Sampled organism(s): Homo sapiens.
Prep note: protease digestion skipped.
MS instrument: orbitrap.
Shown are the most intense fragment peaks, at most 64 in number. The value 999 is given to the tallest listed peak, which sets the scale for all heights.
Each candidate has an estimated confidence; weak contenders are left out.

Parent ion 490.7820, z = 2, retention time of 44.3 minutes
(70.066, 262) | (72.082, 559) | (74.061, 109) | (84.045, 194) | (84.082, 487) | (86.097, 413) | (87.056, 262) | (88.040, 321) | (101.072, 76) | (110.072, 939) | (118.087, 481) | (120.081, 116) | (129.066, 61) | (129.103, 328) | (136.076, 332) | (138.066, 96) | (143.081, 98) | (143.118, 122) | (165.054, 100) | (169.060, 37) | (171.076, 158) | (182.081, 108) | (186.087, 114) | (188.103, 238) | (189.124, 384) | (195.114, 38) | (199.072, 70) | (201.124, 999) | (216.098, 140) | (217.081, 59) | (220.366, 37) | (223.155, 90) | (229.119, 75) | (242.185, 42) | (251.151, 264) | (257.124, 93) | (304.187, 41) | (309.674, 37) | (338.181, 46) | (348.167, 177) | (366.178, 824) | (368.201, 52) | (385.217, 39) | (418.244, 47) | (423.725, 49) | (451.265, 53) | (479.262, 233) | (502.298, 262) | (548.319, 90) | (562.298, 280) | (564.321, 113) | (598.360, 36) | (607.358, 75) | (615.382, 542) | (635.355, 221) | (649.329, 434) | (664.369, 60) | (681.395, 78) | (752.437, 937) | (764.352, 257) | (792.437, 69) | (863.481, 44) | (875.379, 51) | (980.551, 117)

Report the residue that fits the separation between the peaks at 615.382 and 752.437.
Spacing 137.055 -> histidine (H), residue mass 137.059.

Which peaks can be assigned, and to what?
72.082 (immonium V), 84.045 (immonium Q-NH3), 84.082 (immonium K-NH3), 86.097 (immonium L/I), 88.040 (a1), 101.072 (immonium Q), 110.072 (immonium H), 118.087 (y1), 186.087 (GQ internal), 189.124 (y2), 201.124 (a2), 223.155 (LH-CO internal), 229.119 (b2), 242.185 (LK internal), 251.151 (LH internal), 257.124 (GQA internal), 338.181 (a3), 348.167 (b3-H2O), 366.178 (b3), 385.217 (KGQA internal), 423.725 (b8-NH3++), 451.265 (a4), 479.262 (b4), 502.298 (y5), 598.360 (y6-NH3), 607.358 (b5), 615.382 (y6), 752.437 (y7), 792.437 (b7), 863.481 (b8), 980.551 (prec)

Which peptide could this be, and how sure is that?
DLHLKGQAV - secure, 99%

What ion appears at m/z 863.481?
At m/z 863.481: b8, corresponding to the first 8 residues (DLHLKGQA), charge 1+.

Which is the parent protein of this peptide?
DNA-dependent protein kinase catalytic subunit (PRKDC, P78527), residues 1685 to 1693.